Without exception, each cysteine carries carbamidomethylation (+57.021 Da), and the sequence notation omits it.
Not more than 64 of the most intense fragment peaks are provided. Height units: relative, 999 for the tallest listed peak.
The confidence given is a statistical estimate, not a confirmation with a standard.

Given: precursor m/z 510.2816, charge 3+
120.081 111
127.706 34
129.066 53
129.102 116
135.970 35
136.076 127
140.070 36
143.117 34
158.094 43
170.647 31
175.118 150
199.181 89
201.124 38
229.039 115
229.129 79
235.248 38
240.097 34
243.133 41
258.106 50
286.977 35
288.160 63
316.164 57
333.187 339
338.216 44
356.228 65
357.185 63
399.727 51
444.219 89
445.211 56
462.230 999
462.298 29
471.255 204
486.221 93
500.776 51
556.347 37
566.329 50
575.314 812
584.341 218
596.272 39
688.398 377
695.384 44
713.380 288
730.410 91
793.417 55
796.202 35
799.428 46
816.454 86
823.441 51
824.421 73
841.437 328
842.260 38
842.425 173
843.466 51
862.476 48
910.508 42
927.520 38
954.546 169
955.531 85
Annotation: {"175.118": "y1+", "333.187": "y3+", "462.230": "y4+", "575.314": "y5+", "288.160": "y5++", "688.398": "y6+", "816.454": "y7+", "356.228": "b3+", "471.255": "b4+", "584.341": "b5+", "713.380": "b6+", "841.437": "b7+", "158.094": "y1-NH3+", "229.129": "y2-NH3+", "316.164": "y3-NH3+", "444.219": "y4-H2O+", "799.428": "y7-NH3+", "399.727": "y7-H2O++", "338.216": "b3-H2O+", "566.329": "b5-H2O+", "556.347": "a5+", "240.097": "int. EQ-H2O", "243.133": "int. LE", "258.106": "int. EQ", "486.221": "int. QDLE"}
Sequence: KVQDLEQLIESAR, near certain
Formula: C65H113N19O23
Monoisotopic mass: 1527.8257 Da
Intensity explained: 69%
Bonds covered: 9 of 12
Source protein: Small G protein signaling modulator 1 (SGSM1, Q2NKQ1)
Residues: 90-102

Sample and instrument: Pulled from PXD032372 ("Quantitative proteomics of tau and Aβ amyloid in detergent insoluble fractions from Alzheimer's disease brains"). In terms of species, the sample is from Homo sapiens. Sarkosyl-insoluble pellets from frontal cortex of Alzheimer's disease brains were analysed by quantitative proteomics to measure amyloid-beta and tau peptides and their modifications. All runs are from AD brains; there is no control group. Sample conditions: material: frontal cortex; clinical group: Alzheimer's disease. Cleaved with trypsin. MS instrument: Orbitrap Eclipse | fragmentation: HCD.